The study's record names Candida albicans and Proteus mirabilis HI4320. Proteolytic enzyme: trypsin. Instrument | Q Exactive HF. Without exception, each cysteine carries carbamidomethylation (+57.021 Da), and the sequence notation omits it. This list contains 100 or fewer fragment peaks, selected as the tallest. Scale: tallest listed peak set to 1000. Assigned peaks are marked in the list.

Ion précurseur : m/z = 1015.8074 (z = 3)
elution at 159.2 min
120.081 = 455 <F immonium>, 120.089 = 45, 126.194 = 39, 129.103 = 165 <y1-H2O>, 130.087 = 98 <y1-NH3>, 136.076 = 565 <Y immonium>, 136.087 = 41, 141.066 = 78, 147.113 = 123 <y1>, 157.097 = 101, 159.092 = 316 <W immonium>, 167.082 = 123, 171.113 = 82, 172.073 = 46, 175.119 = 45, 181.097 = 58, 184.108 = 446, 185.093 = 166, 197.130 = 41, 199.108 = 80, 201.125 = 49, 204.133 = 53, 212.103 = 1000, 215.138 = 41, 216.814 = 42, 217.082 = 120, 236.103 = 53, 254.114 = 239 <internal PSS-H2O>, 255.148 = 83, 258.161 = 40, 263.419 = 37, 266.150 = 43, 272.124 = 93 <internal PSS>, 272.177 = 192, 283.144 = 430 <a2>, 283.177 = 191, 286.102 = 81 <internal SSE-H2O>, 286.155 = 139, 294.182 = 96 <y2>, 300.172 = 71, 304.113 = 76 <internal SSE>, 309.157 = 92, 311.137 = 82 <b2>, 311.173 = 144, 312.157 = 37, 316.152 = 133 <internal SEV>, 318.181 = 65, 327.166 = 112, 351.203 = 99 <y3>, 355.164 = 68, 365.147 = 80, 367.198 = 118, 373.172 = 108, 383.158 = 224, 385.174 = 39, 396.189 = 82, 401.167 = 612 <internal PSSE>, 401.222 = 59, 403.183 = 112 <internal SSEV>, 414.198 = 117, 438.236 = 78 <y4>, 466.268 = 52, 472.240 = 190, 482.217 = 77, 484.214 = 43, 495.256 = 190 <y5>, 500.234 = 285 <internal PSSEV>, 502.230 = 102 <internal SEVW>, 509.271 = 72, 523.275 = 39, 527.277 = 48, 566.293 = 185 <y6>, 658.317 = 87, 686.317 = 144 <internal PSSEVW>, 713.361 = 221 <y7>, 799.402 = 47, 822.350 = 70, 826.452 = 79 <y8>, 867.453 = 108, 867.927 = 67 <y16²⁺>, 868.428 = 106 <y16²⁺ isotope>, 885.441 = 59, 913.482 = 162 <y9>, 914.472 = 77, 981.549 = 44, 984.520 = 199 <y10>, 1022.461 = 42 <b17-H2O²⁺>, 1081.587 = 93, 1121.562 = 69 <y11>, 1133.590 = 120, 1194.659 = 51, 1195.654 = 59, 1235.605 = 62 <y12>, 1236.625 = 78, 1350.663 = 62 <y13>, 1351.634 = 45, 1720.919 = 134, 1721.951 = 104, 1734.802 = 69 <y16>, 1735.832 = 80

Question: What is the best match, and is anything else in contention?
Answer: YFPSSEVWISDPTWDNHASIFAGSGFK
Certainty: very strong, 99%

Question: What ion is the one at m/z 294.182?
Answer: m/z 294.182 corresponds to y2, i.e. the last 2 residues (FK), charge 1+.

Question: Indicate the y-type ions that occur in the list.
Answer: y1, y2, y3, y4, y5, y6, y7, y8, y9, y10, y11, y12, y13 and y16.